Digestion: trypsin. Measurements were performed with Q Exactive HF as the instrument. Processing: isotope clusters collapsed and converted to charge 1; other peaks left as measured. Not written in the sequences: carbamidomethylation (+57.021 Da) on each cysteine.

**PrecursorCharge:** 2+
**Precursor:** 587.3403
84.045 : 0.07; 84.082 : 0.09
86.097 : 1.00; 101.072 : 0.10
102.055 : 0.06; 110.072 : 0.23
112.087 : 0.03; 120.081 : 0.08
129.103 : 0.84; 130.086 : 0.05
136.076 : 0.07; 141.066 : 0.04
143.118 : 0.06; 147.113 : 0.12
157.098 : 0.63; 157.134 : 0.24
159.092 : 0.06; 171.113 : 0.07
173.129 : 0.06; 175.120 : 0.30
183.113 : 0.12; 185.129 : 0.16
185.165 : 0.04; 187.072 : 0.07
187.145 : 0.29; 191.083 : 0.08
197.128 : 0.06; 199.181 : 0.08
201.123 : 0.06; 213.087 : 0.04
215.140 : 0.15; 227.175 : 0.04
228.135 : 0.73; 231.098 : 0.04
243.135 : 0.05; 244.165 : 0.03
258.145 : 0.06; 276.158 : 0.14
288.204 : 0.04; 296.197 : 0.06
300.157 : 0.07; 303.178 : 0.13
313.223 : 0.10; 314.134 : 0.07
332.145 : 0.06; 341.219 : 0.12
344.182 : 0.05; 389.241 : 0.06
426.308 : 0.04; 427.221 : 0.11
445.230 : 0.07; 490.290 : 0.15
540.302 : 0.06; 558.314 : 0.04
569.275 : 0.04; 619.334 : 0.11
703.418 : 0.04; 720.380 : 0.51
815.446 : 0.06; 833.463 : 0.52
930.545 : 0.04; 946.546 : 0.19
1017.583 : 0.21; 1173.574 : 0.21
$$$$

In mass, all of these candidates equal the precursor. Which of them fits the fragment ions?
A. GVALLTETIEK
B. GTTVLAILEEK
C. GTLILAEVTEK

A (GVALLTETIEK). Compare the matched b and y ions: 12 for A, 2 for B and 2 for C.

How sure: 99%
Peak assignments:
m/z 84.045: imm E-18
m/z 84.082: imm K-17
m/z 86.097: imm L/I
m/z 102.055: imm E
m/z 129.103: a2
m/z 130.086: y1-17
m/z 143.118: int VA-28
m/z 147.113: y1
m/z 157.098: b2
m/z 157.134: int AL-28
m/z 171.113: int VA
m/z 185.129: int AL
m/z 187.145: int LT-28
m/z 197.128: int LT-18
m/z 199.181: int LL-28
m/z 213.087: int TE-18
m/z 215.140: int LT
m/z 227.175: int LL
m/z 228.135: b3
m/z 231.098: int TE
m/z 243.135: int IE
m/z 258.145: y2-18
m/z 276.158: y2
m/z 313.223: a4
m/z 314.134: int TET-18
m/z 332.145: int TET
m/z 341.219: b4
m/z 344.182: int LTE
m/z 389.241: y3
m/z 445.230: int LTET
m/z 490.290: y4
m/z 619.334: y5
m/z 720.380: y6
m/z 815.446: y7-18
m/z 833.463: y7
m/z 946.546: y8
m/z 1017.583: y9